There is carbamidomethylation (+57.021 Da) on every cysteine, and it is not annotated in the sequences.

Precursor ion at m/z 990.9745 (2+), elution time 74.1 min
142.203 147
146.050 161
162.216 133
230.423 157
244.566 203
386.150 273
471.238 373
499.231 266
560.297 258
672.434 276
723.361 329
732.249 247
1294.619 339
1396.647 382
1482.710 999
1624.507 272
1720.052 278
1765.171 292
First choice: M(+15.99)THISTGGGASLEYLQGDK
Estimated probability: 90%
Precursor error: +4.3 ppm
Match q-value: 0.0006
Protein match: Phosphoglycerate kinase (pgk, P62410)
Precursor neutral mass: 1979.934 Da
Assigned peaks: 560.297 y(5) | 723.361 y(6) | 1294.619 y(13) | 1482.710 y(15) | 386.150 b(3) | 499.231 b(4) | 471.238 a(4)

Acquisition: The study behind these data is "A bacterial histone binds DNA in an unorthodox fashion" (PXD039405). Experimental condition: organism: Bdellovibrio bacteriovorus; material: cells; extract: whole cell extract; method: Q Exactive, HCD, 120 min gradient. Proteins were subjected to digestion with trypsin. The fragmentation method was HCD.